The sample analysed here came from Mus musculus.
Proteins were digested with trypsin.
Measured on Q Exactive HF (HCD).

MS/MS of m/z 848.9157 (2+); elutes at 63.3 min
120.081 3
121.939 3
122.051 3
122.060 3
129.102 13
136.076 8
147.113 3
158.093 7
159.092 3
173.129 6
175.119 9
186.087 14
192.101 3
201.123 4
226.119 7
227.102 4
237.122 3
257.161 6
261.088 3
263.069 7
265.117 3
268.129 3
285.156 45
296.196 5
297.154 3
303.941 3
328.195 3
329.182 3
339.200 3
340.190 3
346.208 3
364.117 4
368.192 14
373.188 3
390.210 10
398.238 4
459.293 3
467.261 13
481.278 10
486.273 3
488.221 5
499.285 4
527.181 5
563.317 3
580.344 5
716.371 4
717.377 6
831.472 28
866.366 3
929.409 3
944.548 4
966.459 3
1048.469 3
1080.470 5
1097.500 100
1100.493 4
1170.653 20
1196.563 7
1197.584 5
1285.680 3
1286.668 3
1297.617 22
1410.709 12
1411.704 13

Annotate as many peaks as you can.
147.11 [y1+ +K] | 346.21 [y3+ +QA] | 459.29 [y4+ +I] | 831.47 [y7+ +PQF] | 944.55 [y8+ +L] | 1170.65 [y10+ +PE] | 1285.68 [y11+ +D] | 265.12 [b2+ +YT] | 527.18 [b4+ +M(+15.99)D] | 866.37 [b7+ +PEL] | 129.10 [y1-H2O+] | 201.12 [y2-NH3+] | 328.20 [y3-H2O+] | 329.18 [y3-NH3+] | 237.12 [a2+] | 120.08 [imm F] | 136.08 [imm Y]

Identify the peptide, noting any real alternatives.
YTM(+15.99)DPELPQFIQAK, probability 99%
Probably co-isolated: NAVITVPAYFNDSQR (2+), giving 175.12 [y1+] | 186.09 [b2+] | 285.16 [b3+] | 390.21 [y3+] | 398.24 [b4+] | 499.29 [b5+] | 929.41 [y7+] | 1097.50 [y9+] | 1196.56 [y10+] | 1297.62 [y11+] | 1410.71 [y12+]